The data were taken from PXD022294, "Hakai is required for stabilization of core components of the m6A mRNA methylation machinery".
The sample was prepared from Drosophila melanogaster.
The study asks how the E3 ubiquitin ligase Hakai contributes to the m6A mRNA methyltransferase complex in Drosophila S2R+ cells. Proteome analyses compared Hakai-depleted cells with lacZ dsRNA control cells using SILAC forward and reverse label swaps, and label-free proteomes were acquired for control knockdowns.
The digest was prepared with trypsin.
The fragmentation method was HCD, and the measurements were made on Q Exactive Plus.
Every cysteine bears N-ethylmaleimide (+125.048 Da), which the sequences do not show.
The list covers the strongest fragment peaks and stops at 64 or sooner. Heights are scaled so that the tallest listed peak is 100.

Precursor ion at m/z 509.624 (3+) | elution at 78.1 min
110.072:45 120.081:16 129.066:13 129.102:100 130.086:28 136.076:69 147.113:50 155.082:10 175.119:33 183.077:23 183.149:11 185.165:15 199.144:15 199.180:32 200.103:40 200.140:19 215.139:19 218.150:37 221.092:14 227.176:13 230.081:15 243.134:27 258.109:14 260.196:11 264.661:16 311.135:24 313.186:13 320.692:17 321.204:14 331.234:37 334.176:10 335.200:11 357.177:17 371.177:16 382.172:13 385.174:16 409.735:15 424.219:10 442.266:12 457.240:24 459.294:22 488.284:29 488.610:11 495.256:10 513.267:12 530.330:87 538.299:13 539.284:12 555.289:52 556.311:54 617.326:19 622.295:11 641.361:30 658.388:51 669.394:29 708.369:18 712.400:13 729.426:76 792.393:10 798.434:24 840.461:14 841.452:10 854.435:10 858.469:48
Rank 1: AKQEVLEAQAQLAK
Certainty: near certain, 99%
Modified residues: none | Chemical formula: C66H115N19O22 | Theoretical neutral mass: 1525.8464 Da | Matched intensity: 58% | Cleavages seen: 11 of 13 | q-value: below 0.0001 | From protein: Isoleucine--tRNA ligase, cytoplasmic (IleRS, Q8MSW0) | Position in protein: 1033-1046 | Observed mass: 1525.850 Da | Residues the ladder does not order: A1-K2, Q3-E4
Peak annotations:
129.102  y1-H2O
130.086  y1-NH3
147.113  y1
200.103  AQ internal
200.140  b2
215.139  LE-CO internal
218.150  y2
243.134  LE internal
258.109  QE internal
313.186  AQL internal
331.234  y3
335.200  b6++
357.177  QEV internal
442.266  y4-NH3
457.240  b4
459.294  y4
530.330  y5
538.299  b5-H2O
539.284  b5-NH3
556.311  b5
641.361  y6-NH3
658.388  y6
669.394  b6
712.400  y7-NH3
729.426  y7
798.434  b7
840.461  y8-H2O
858.469  y8